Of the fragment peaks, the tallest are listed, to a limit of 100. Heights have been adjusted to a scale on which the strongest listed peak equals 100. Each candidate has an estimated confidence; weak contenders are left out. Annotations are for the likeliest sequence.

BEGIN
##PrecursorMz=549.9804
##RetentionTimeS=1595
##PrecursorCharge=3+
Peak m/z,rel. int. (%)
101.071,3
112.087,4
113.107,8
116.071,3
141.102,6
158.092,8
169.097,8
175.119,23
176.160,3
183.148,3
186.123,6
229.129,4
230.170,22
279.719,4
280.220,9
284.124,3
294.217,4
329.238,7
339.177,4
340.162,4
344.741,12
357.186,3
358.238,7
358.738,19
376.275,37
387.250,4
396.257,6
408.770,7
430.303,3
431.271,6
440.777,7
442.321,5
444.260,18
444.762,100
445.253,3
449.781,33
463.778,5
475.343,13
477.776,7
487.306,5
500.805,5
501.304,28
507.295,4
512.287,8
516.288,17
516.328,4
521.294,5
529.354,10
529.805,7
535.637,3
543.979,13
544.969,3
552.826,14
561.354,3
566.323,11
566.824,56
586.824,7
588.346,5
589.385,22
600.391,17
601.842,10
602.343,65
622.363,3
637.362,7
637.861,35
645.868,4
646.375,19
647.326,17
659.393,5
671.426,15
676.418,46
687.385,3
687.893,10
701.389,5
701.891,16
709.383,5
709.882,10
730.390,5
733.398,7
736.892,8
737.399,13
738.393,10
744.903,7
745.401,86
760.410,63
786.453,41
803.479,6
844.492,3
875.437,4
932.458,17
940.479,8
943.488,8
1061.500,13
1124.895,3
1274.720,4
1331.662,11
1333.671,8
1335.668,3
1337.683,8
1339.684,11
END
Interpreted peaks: 175.119 (y1 +R); 445.253 (y4 +AQA); 516.288 (y5 +A); 647.326 (y6 +M); 760.410 (y7 +L); 875.437 (y8 +D); 932.458 (y9 +G); 1061.500 (y10 +E); 294.217 (b1²⁺ +(+229.16)-K(+229.16)); 358.738 (b2²⁺ +E); 387.250 (b3²⁺ +G); 444.762 (b4²⁺ +D); 501.304 (b5²⁺ +L); 566.824 (b6²⁺ +M); 602.343 (b7²⁺ +A); 1274.720 (b8 +A); 637.861 (b8²⁺); 701.891 (b9²⁺ +Q); 158.092 (y1-NH3); 229.129 (y2-NH3); 357.186 (y3-NH3); 543.979 (prec-H2O³⁺); 101.071 (immonium Q); 112.087 (immonium R-NH3); 230.170 (cleaved tag)
Possible peptides:
1. (+229.16)-K(+229.16)EGDLMAAQAR [confident]
Modifications: a TMT 6/10/11-plex tag on the N-terminus and a TMT 6/10/11-plex tag on K1 | Precursor mass error: +0.8 ppm | Matched intensity: 42% | Backbone bonds with an ion: 10 of 10 | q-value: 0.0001 | From protein: Lamin A/C (LMNA, A0ABI7X951) | Protein positions: 123-133 | Stretches of unproven order: none

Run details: The specimen is from Felis catus. Sample details: material: kidney medulla. Digestion was done with trypsin. Spectra from Orbitrap Fusion Lumos.